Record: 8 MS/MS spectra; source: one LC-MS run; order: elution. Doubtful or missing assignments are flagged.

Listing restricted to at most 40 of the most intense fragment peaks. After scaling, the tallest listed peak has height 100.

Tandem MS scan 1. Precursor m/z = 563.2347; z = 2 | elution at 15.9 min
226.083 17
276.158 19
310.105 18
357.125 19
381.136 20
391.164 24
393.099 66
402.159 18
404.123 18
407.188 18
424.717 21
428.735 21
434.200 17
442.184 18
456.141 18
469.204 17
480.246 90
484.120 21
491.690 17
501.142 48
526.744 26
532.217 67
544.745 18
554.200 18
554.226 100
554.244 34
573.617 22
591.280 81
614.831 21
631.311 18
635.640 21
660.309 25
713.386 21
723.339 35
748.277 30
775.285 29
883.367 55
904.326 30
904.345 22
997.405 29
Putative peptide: QNC(cam)DQFE(cam)K 0.70
What each peak is: 554.226 precursor-H2O^2 | 480.246 y3 | 591.280 y4-NH3 | 883.367 y6 | 501.142 b4-NH3 | 723.339 y5 | 997.405 y7 | 775.285 b6-H2O | 391.164 DQF internal | 404.123 C(cam)DQ internal | 442.184 y6^2 | 226.083 b2-NH3

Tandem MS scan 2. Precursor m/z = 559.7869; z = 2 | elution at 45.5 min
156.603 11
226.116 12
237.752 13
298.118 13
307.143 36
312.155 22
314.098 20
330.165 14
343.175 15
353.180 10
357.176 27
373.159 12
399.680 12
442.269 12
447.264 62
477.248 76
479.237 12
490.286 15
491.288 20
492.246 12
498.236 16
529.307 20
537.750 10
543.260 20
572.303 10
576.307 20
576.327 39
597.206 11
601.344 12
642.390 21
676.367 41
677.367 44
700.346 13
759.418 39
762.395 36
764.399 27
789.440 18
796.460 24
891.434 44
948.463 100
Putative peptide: (cam)-LGEWVGLC(cam)K 0.75
What each peak is: 948.463 y8 | 477.248 y4 | 891.434 y7 | 576.327 y5 | 307.143 y2 | 762.395 y6 | 357.176 b3 | 543.260 b4 | 343.175 WVG internal

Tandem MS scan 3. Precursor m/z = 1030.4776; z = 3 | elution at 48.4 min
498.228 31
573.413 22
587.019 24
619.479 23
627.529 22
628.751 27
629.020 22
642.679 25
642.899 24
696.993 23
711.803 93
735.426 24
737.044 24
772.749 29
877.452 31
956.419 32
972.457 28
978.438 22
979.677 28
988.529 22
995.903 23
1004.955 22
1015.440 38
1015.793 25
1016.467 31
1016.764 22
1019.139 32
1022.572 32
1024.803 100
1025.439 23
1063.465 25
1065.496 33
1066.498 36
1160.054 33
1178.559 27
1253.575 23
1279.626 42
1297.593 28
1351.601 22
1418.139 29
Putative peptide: (cam)-TPQNSADC(cam)TYNLSSTLTLTSTQYNSHK 0.30
What each peak is: 1024.803 precursor-NH3^3 | 1279.626 y11 | 1066.498 y9 M+1 | 1065.496 y9 | 1160.054 y20^2 | 498.228 b4 | 1178.559 y10

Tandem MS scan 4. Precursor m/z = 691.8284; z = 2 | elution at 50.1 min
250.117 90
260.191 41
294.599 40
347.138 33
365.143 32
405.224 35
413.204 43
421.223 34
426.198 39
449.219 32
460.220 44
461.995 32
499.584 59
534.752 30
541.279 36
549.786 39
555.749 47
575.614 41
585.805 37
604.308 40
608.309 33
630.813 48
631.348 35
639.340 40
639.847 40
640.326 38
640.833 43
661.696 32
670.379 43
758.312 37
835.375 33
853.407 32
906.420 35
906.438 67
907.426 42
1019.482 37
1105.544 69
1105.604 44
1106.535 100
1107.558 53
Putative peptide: (cam)-GYSLGNWVC(cam)AAK 0.40
What each peak is: 250.117 a2 | 1105.544 y10 | 460.220 b4-H2O | 347.138 b3-H2O | 835.375 b7 | 449.219 y4 | 365.143 b3

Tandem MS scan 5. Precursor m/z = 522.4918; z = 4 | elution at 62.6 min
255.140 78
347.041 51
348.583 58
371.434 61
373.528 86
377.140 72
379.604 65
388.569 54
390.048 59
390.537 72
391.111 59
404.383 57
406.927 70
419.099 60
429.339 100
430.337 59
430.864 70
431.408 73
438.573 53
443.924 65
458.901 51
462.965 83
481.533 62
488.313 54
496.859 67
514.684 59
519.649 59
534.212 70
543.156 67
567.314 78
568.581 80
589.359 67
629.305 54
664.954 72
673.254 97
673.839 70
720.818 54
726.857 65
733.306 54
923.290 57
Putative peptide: IPHFGYC(cam)DEIDLTELVK + a calcium ion in place of two protons (+37.947 Da) (site open) 0.40
What each peak is: 589.359 y5 | 514.684 b8^2 | 488.313 y4

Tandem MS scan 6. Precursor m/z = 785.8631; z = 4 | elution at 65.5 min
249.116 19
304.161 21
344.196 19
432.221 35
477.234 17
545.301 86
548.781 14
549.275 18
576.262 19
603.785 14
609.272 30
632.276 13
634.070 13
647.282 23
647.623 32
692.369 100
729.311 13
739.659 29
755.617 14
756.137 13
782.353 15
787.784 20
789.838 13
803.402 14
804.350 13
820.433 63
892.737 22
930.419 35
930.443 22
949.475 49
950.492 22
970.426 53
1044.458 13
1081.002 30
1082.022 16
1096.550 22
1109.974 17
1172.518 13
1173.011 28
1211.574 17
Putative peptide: FTLDC(cam)TH(cam)PVEDGIMDAANFEQFLQER 0.15 / (cam)-FTLDC(cam)THPVEDGIMDAANFEQFLQER 0.05 / FTLDC(cam)THPVEDGIM(cam)DAANFEQFLQER 0.05
What each peak is, taking the likeliest candidate: 692.369 y5 | 545.301 y4 | 820.433 y6 | 949.475 y7 | 432.221 y3 | 1096.550 y8 | 304.161 y2 | 344.196 b3-H2O | 477.234 b4 | 803.402 y6-NH3 | 548.781 y8^2

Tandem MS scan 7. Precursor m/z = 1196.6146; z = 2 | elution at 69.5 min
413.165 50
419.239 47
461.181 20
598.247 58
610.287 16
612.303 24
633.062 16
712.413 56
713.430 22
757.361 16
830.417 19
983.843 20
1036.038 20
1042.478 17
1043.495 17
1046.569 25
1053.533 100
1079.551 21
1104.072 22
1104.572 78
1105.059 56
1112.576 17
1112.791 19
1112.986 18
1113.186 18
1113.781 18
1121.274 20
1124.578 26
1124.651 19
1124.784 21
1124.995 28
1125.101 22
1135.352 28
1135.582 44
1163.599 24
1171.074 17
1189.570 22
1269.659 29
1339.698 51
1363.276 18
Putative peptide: (cam)-GAPAEDPVFTILAPEDPPVPFR 0.40
What each peak is: 1053.533 y9 | 598.247 b6 | 712.413 y6 | 1339.698 b13 | 413.165 PAED internal | 419.239 y3 | 1124.578 y10 | 1104.072 y20^2 | 1042.478 b10

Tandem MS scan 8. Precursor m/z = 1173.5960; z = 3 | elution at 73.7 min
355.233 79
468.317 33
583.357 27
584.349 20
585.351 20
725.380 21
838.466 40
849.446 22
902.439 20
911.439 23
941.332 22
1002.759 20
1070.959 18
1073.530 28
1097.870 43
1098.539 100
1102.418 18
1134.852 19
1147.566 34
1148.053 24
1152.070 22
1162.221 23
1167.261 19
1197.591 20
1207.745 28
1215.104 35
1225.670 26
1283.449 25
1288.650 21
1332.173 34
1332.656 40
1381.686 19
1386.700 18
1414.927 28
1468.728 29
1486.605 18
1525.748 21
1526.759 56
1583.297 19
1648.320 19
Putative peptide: ILQIDSSVSFN(deam)TSHGSFPEVFTTYISLLADTK 0.70
What each peak is: 1098.539 y20-NH3^2 | 355.233 b3 | 838.466 b8-H2O | 1215.104 y22^2 | 1147.566 b21^2 | 1332.173 y24^2 | 468.317 b4 | 1468.728 y27^2 | 1225.670 y11 | 911.439 b17^2 | 849.446 y15^2 | 1288.650 y23^2 | 902.439 b17-H2O^2 | 1381.686 y25^2 | 1386.700 b25^2

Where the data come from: organism=Homo sapiens. FreeStyle 293-F lysates; anti-FLAG (or streptavidin) enrichment on AssayMap Bravo; reduction, alkylation, trypsin/Lys-C digest; nanoElute C18 80 min gradient on timsTOF Pro, DDA-PASEF and DIA-PASEF; Mascot search and Skyline quantification. Sample conditions: strain: FreeStyle 293-F; material: cells; treatment: GIP (1-42); dose: 1 µM; time: 10 min. Enzyme used for proteolysis: trypsin.